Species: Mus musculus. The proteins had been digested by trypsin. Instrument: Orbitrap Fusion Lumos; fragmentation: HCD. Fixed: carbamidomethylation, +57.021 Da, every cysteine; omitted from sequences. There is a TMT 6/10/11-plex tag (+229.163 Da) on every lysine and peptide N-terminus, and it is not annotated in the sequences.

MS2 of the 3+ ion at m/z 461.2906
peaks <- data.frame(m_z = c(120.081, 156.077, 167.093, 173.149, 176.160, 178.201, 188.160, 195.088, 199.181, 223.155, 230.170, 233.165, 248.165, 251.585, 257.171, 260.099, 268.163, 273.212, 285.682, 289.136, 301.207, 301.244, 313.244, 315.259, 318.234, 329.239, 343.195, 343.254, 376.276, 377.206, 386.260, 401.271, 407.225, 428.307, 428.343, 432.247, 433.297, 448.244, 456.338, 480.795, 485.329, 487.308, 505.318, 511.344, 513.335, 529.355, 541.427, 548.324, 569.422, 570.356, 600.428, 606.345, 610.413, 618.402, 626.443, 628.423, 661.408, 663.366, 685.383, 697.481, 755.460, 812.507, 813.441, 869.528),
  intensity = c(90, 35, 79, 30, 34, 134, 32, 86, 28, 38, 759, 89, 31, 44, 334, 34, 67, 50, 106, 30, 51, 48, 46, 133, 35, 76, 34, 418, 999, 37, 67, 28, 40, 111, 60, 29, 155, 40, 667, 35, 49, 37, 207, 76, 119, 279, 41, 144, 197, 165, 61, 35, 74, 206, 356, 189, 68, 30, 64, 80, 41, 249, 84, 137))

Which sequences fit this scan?
LLIGADGHK
Confidence in the match: very strong, 99%
Lower-ranked matches: -

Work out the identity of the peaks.
y(1)	376.276
tag ion	230.170
b(2)	456.338
b(1)	343.254
b(4)	626.443
y(2)++	257.171
b(6)	812.507
b(3)	569.422
y(3)	570.356
b(7)	869.528
a(1)	315.259
y(2)	513.335
y(3)++	285.682
int. GH	195.088
y(6)	813.441
b(5)	697.481
int. GH-CO	167.093
y(4)	685.383
a(2)	428.343
a(3)	541.427
y(6)++	407.225
y(4)++	343.195

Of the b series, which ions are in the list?
b1, b2, b3, b4, b5, b6 and b7.

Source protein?
Ubiquinone biosynthesis monooxygenase COQ6, mitochondrial (Coq6, Q8R1S0), residues 211 to 219.

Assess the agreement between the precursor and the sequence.
The calculated m/z comes out at 461.2904, for an error of +0.4 ppm.